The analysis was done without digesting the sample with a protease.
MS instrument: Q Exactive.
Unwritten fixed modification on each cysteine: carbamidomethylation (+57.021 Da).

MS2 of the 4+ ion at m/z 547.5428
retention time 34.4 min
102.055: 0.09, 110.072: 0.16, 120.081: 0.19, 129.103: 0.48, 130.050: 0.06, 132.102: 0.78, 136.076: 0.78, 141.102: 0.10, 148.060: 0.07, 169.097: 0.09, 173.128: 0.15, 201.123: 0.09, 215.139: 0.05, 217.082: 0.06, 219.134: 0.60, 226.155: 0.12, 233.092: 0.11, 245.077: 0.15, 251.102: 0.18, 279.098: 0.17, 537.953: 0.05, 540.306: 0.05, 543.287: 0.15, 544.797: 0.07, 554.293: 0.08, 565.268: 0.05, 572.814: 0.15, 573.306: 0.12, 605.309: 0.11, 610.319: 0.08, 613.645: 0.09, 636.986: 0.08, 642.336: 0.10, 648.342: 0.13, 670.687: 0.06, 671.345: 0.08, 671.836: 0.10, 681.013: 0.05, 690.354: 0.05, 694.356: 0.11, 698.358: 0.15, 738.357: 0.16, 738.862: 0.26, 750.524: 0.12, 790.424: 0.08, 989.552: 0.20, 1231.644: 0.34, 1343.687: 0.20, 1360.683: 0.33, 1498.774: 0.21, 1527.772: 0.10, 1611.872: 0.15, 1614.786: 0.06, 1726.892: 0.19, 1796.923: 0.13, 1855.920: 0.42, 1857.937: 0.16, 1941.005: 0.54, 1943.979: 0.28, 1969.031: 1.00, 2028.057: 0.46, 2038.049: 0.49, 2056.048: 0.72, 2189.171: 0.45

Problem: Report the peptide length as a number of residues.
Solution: 19 residues.

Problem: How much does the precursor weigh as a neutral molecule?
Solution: The expression (m/z − 1.00728) × 4 evaluates to 2186.142 Da.

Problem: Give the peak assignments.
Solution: b17 1969.031; y1 132.102; immonium Y 136.076; b18 2056.048; y2 219.134; b18-H2O 2038.049; a18 2028.057; b16 1855.920; b13 1498.774; b9 989.552; b15 1726.892; int SY 251.102; immonium H 110.072; int DE 245.077; prec-NH3 4+ 543.287; b14 1611.872; int PK 226.155; int SY-H2O 233.092; a2 141.102; immonium E 102.055; b2 169.097; y2-H2O 201.123; b6-NH3 610.319; int DE-CO 217.082; b14 3+ 537.953; b5 540.306

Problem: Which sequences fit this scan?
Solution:
1. APKKDSPHKSYMKIDELSL (confident)

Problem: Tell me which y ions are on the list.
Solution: y1 and y2.

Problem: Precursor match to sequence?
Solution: +0.7 ppm, based on a calculated m/z of 547.5424.

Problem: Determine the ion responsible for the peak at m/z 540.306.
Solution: Ion: b5. m/z: 540.306. Corresponds to the first 5 residues (APKKD), charge 1+.